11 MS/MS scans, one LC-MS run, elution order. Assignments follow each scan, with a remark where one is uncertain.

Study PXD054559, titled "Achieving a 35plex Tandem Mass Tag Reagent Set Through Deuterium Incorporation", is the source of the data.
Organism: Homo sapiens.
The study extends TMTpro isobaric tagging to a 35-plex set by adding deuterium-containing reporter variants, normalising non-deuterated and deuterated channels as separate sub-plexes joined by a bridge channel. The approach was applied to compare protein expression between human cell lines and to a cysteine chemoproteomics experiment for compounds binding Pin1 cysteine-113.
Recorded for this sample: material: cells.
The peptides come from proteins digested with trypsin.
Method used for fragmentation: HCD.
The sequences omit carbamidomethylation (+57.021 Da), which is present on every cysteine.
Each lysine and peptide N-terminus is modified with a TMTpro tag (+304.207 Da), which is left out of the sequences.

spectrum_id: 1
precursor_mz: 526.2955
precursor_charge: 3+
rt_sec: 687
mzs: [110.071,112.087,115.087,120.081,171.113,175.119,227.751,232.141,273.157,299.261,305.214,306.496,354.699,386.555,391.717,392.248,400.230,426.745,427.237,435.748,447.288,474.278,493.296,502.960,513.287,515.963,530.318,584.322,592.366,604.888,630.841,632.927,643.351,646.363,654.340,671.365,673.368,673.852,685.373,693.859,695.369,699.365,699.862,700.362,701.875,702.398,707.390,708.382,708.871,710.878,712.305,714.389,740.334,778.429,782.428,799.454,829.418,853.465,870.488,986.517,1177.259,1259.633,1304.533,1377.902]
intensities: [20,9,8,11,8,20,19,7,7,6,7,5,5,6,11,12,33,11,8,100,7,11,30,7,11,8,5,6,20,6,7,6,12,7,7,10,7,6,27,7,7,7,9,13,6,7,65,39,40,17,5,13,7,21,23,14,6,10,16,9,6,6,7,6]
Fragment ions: [(175.119, "y1 +R"), (232.141, "y2 +G"), (530.318, "y5 +AGR[Methyl]"), (702.398, "y7 +TA"), (799.454, "y8 +P"), (400.230, "y8++"), (870.488, "y9 +A"), (435.748, "y9++"), (392.248, "b1 +S"), (493.296, "b2 +T"), (592.366, "b3 +V"), (707.390, "b4 +D"), (778.429, "b5 +A"), (673.368, "b11++"), (701.875, "b12++ +G"), (513.287, "y5-NH3"), (584.322, "y6-NH3"), (685.373, "y7-NH3"), (782.428, "y8-NH3"), (391.717, "y8-NH3++"), (853.465, "y9-NH3"), (426.745, "y9-H2O++"), (427.237, "y9-NH3++"), (112.087, "R-NH3 immonium"), (305.214, "cleaved tag")]
Suggested sequence: STVDAPTAAGR[Methyl]GR - 0.85
Mods: methylation on R11
Explained intensity: 55%
Species: Homo sapiens

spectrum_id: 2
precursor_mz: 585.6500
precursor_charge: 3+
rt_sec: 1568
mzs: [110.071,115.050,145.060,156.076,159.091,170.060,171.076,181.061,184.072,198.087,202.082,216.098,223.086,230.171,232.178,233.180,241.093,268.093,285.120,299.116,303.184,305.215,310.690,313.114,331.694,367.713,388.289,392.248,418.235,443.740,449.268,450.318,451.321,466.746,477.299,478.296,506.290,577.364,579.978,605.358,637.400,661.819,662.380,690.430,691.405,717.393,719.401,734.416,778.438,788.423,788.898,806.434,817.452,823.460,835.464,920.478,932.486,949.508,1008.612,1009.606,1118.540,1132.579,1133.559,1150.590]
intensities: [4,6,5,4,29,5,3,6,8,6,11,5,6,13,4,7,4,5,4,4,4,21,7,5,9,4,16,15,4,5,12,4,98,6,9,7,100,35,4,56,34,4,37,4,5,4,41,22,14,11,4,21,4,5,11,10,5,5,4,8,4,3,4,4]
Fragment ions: [(451.321, "y1 +K"), (637.400, "y2 +W"), (734.416, "y3 +N[Ammonia-loss]"), (367.713, "y3++"), (835.464, "y4 +T"), (418.235, "y4++"), (949.508, "y5 +N"), (1150.590, "y8 +GGS"), (392.248, "b1 +S"), (449.268, "b2 +G"), (506.290, "b3 +G"), (605.358, "b4 +V"), (662.380, "b5 +G"), (719.401, "b6 +G"), (806.434, "b7 +S"), (920.478, "b8 +N"), (1118.540, "b10 +TN[Ammonia-loss]"), (310.690, "y2-NH3++"), (717.393, "y3-NH3"), (817.452, "y4-H2O"), (932.486, "y5-NH3"), (466.746, "y5-NH3++"), (1132.579, "y8-H2O"), (1133.559, "y8-NH3"), (788.423, "b7-H2O"), (478.296, "a3"), (577.364, "a4"), (691.405, "a6"), (778.438, "a7"), (579.978, "precursor-NH3+++"), (115.050, "int. GG"), (145.060, "int. GS"), (184.072, "int. SN-H2O"), (198.087, "int. NT-H2O"), (202.082, "int. SN"), (216.098, "int. NT"), (313.114, "int. NTN[Ammonia-loss]"), (159.091, "W immonium"), (305.215, "cleaved tag")]
Suggested sequence: SGGVGGSNTN[Ammonia-loss]WK - 0.75

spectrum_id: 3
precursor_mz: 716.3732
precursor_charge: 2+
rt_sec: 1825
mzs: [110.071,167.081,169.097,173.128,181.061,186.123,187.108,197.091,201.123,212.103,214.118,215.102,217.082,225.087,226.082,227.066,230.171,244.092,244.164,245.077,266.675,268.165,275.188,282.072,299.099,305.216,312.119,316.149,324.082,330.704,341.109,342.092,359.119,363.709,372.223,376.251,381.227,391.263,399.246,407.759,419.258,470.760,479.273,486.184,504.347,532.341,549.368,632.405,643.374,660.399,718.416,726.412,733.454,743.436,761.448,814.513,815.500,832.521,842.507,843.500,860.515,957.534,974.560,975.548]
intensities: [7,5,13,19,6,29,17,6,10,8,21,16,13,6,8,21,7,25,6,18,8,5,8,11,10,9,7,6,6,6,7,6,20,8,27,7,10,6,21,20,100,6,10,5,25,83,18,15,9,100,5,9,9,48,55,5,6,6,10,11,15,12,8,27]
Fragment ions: [(244.092, "y2 +E[Dehydrated]N"), (359.119, "y3 +D"), (419.258, "b1 +N"), (532.341, "b2 +L"), (660.399, "b3 +Q"), (761.448, "b4 +T"), (860.515, "b5 +V"), (974.560, "b6 +N"), (226.082, "y2-H2O"), (227.066, "y2-NH3"), (341.109, "y3-H2O"), (342.092, "y3-NH3"), (643.374, "b3-NH3"), (743.436, "b4-H2O"), (842.507, "b5-H2O"), (957.534, "b6-NH3"), (391.263, "a1"), (504.347, "a2"), (632.405, "a3"), (733.454, "a4"), (832.521, "a5"), (173.128, "int. TV-CO"), (186.123, "int. VN-CO"), (187.108, "int. VD-CO"), (201.123, "int. TV"), (214.118, "int. VN"), (215.102, "int. VD"), (305.216, "cleaved tag")]
Suggested sequence: NLQTVNVDE[Dehydrated]N - 0.80 or NLQTVNVD[Dehydrated]EN - 0.05
Species: Homo sapiens

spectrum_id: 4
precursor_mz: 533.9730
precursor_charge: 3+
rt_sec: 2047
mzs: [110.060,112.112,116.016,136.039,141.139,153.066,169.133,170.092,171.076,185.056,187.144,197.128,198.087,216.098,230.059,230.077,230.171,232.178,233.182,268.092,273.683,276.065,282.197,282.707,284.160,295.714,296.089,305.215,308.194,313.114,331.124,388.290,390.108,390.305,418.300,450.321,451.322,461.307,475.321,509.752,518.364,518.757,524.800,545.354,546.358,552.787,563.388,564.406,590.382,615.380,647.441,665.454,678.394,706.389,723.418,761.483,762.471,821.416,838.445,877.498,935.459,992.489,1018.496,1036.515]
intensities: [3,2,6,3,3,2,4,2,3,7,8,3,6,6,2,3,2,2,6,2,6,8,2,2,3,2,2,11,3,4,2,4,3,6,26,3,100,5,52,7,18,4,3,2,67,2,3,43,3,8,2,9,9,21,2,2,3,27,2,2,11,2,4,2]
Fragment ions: [(451.322, "y1 +K"), (564.406, "y2 +L"), (282.707, "y2++"), (665.454, "y3 +T"), (418.300, "b1 +L"), (475.321, "b2 +G"), (546.358, "b3 +A"), (706.389, "b4 +C"), (821.416, "b5 +N[Deamidated]"), (935.459, "b6 +N"), (1036.515, "b7 +T"), (647.441, "y3-H2O"), (761.483, "y4-H2O"), (762.471, "y4-NH3"), (877.498, "y5-NH3"), (1018.496, "b7-H2O"), (390.305, "a1"), (518.364, "a3"), (678.394, "a4"), (198.087, "int. NT-H2O"), (216.098, "int. NT"), (230.077, "int. N[Deamidated]N"), (276.065, "int. CN[Deamidated]"), (313.114, "int. N[Deamidated]NT-H2O"), (331.124, "int. N[Deamidated]NT"), (390.108, "int. CN[Deamidated]N"), (305.215, "cleaved tag")]
Suggested sequence: LGACN[Deamidated]NTLK - 0.98
Mods: deamidation on N5
Explained intensity: 78%
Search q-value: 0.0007
Species: Bos taurus

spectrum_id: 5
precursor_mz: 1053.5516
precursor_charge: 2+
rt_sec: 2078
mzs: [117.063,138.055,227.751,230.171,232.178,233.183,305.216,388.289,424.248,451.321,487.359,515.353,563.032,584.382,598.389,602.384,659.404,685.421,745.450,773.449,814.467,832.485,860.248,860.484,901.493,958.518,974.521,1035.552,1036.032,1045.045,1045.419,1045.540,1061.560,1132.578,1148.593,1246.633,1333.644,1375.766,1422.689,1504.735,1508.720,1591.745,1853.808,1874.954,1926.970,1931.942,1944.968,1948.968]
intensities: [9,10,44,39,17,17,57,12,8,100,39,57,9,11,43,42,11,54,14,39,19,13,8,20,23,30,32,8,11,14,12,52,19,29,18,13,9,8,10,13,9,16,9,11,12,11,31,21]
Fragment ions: [(451.321, "y1 +K"), (598.389, "y2 +F"), (685.421, "y3 +S"), (814.467, "y4 +E"), (901.493, "y5 +S"), (958.518, "y6 +G"), (1045.540, "y7 +S"), (1132.578, "y8 +S"), (1246.633, "y9 +N"), (1333.644, "y10 +S"), (1504.735, "y12 +GN"), (1591.745, "y13 +S"), (515.353, "b2 +PL"), (602.384, "b3 +S"), (659.404, "b4 +G"), (773.449, "b5 +N"), (860.484, "b6 +S"), (974.521, "b7 +N"), (1061.560, "b8 +S"), (1148.593, "b9 +S"), (1508.720, "b13"), (584.382, "b3-H2O"), (487.359, "a2"), (745.450, "a5"), (832.485, "a6"), (1045.045, "precursor-NH3++"), (305.216, "cleaved tag")]
Suggested sequence: PLSGNSNSSGSESFK - 0.99
Mods: only the fixed ones
Explained intensity: 72%
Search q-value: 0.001
Species: Homo sapiens

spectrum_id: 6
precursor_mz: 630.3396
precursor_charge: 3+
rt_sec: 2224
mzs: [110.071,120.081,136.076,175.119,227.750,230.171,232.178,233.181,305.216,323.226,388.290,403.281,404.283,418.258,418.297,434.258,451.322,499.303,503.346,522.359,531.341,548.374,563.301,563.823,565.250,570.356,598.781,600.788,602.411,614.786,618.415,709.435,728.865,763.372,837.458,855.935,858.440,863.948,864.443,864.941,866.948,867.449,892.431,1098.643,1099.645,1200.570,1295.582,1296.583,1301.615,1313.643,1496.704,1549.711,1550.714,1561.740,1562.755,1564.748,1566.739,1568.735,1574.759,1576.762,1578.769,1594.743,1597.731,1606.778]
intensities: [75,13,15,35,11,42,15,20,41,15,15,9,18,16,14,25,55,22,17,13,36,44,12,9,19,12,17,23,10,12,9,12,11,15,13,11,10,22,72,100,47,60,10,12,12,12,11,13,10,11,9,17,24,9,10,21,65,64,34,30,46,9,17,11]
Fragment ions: none
Suggested sequence: unknown

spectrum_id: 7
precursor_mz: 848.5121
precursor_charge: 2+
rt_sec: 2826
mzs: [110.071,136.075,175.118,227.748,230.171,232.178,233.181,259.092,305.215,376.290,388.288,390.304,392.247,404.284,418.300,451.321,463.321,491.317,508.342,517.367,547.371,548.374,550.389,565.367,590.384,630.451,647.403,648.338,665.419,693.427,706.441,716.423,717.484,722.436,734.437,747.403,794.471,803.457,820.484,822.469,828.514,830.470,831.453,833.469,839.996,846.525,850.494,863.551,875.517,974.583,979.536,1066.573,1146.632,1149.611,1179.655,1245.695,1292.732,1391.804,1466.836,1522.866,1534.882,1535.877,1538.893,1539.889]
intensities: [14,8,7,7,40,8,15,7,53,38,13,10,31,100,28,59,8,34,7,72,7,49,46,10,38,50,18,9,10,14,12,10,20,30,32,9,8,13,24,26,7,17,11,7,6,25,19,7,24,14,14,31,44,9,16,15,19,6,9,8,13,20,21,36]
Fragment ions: [(451.321, "y1 +K"), (550.389, "y2 +V"), (665.419, "y3 +D"), (722.436, "y4 +G"), (850.494, "y5 +Q"), (979.536, "y6 +E"), (1066.573, "y7 +S"), (1179.655, "y8 +L"), (1292.732, "y9 +L"), (404.284, "b1 +V"), (517.367, "b2 +L"), (630.451, "b3 +L"), (717.484, "b4 +S"), (846.525, "b5 +E"), (974.583, "b6 +Q"), (1146.632, "b8 +GD"), (1245.695, "b9 +V"), (647.403, "y3-H2O"), (833.469, "y5-NH3"), (828.514, "b5-H2O"), (376.290, "a1"), (839.996, "precursor-NH3++"), (305.215, "cleaved tag")]
Suggested sequence: VLLSEQGDVK - 0.99
Mods: only the fixed ones
Explained intensity: 51%
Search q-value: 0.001
Peptide ends: one end was not made by the enzyme

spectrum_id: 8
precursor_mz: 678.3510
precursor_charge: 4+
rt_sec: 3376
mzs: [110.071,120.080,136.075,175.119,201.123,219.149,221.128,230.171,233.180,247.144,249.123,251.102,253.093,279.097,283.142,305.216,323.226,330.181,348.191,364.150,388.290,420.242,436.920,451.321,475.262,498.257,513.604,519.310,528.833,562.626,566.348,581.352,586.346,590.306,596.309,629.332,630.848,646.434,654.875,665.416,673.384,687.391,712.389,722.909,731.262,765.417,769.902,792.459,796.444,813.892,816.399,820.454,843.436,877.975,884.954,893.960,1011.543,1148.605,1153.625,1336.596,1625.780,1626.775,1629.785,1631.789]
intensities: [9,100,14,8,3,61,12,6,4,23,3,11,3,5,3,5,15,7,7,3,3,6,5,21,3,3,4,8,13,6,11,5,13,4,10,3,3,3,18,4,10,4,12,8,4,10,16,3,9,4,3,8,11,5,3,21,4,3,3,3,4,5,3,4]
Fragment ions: [(175.119, "y1 +R"), (498.257, "y3 +WH"), (765.417, "y6 +PAV"), (596.309, "y11++"), (420.242, "b1 +D"), (519.310, "b2 +V"), (673.384, "b4 +PG"), (820.454, "b5 +F"), (792.459, "a5"), (283.142, "int. PGQ"), (110.071, "H immonium"), (120.080, "F immonium"), (305.216, "cleaved tag")]
Suggested sequence: DVPGFLQQSQNSGPGQPAVWHR as its M+1 isotope - 0.80

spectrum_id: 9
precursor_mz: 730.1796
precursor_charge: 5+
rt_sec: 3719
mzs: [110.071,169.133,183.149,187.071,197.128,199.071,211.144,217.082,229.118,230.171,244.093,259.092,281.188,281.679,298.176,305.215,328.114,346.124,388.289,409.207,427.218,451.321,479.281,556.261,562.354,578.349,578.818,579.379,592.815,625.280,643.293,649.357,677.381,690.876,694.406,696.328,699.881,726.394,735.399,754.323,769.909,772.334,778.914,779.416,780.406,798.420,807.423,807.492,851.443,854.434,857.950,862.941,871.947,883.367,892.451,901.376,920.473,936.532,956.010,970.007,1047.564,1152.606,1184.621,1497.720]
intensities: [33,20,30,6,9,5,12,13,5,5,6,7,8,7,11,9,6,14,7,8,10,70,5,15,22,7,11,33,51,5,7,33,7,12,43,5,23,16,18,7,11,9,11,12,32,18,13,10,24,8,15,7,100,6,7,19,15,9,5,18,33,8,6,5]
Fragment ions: [(451.321, "y1 +K"), (579.379, "y2 +Q"), (694.406, "y3 +D"), (807.492, "y4 +L"), (936.532, "y5 +E"), (1152.606, "y7 +SE"), (1497.720, "y10 +SEE"), (854.434, "y12++ +PI"), (479.281, "b2 +SS"), (578.349, "b3 +V"), (780.406, "b5 +SD"), (851.443, "b6 +A"), (1047.564, "b8 +PV"), (1184.621, "b9 +H"), (592.815, "b9++"), (649.357, "b10++ +I"), (699.881, "b11++ +T"), (735.399, "b12++ +A"), (778.914, "b13++ +S"), (807.423, "b14++ +G"), (871.947, "b15++ +E"), (920.473, "b16++ +P"), (970.007, "b17++ +V"), (562.354, "y2-NH3"), (281.679, "y2-NH3++"), (677.381, "y3-NH3"), (690.876, "b11-H2O++"), (726.394, "b12-H2O++"), (769.909, "b13-H2O++"), (798.420, "b14-H2O++"), (862.941, "b15-H2O++"), (169.133, "int. PV-CO"), (183.149, "int. PI-CO"), (187.071, "int. DA"), (197.128, "int. PV"), (199.071, "int. SE-H2O"), (211.144, "int. PI"), (217.082, "int. SE"), (229.118, "int. LD"), (244.093, "int. DQ"), (259.092, "int. EE"), (298.176, "int. PIS"), (328.114, "int. SEE-H2O"), (346.124, "int. SEE"), (427.218, "int. PISE"), (556.261, "int. PISEE"), (643.293, "int. PISEES"), (110.071, "H immonium"), (305.215, "cleaved tag"), (779.416, "b13++ 13C")]
Suggested sequence: SSVSDAPVHITASGEPVPISEESEELDQK as its M+1 isotope - 0.99
Mods: only the fixed ones
Explained intensity: 88%
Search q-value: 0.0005
Species: Homo sapiens

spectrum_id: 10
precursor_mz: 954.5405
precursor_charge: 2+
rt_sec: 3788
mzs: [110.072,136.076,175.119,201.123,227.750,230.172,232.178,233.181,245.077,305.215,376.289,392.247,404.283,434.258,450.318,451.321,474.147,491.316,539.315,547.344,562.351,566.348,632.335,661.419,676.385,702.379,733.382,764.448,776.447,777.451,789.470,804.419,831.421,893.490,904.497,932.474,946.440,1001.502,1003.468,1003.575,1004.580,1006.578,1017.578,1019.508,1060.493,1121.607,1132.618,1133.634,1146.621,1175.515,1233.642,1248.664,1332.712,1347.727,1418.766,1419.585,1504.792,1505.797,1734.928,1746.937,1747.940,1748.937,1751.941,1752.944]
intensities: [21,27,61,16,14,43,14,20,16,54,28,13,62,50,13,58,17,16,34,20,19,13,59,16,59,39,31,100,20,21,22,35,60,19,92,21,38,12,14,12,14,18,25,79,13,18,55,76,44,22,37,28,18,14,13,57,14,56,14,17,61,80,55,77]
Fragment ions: [(175.119, "y1 +R"), (1004.580, "y9"), (1132.618, "y10 +Q"), (1504.792, "y14"), (404.283, "b1 +V"), (491.316, "b2 +S"), (562.351, "b3 +A"), (661.419, "b4 +V"), (776.447, "b5 +D"), (904.497, "b6 +Q"), (1003.575, "b7 +V"), (376.289, "a1"), (305.215, "cleaved tag")]
Suggested sequence: VSAVDQVSQTISLTR - 0.99
Mods: only the fixed ones
Explained intensity: 21%
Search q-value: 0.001
Species: Homo sapiens

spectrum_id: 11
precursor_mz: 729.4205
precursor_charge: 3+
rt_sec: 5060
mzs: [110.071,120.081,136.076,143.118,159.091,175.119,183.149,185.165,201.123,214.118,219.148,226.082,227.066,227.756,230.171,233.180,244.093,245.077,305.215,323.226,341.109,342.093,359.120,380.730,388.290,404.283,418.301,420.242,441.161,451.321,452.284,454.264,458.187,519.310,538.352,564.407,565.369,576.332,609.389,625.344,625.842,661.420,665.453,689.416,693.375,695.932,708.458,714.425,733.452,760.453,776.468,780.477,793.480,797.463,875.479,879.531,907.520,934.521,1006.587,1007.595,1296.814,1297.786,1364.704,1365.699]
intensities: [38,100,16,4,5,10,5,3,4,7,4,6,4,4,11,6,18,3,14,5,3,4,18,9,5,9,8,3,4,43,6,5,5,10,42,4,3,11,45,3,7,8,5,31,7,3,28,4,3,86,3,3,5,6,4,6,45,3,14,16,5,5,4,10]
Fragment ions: [(451.321, "y1 +K"), (538.352, "y2 +S"), (609.389, "y3 +A"), (708.458, "y4 +V"), (404.283, "b1 +V"), (519.310, "b2 +D"), (576.332, "b3 +G"), (689.416, "b4 +L"), (760.453, "b5 +A"), (907.520, "b6 +F"), (1006.587, "b7 +V"), (1364.704, "b10 +NED"), (661.420, "a4"), (879.531, "a6"), (214.118, "int. VN"), (226.082, "int. NE-H2O"), (227.066, "int. ED-H2O"), (244.093, "int. NE"), (245.077, "int. ED"), (341.109, "int. NED-H2O"), (359.120, "int. NED"), (458.187, "int. VNED"), (120.081, "F immonium"), (305.215, "cleaved tag"), (1007.595, "b7 13C"), (1365.699, "b10 13C")]
Suggested sequence: VDGLAFVNEDIVASK as its M+1 isotope - 0.99
Mods: only the fixed ones
Explained intensity: 72%
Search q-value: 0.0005
Species: Homo sapiens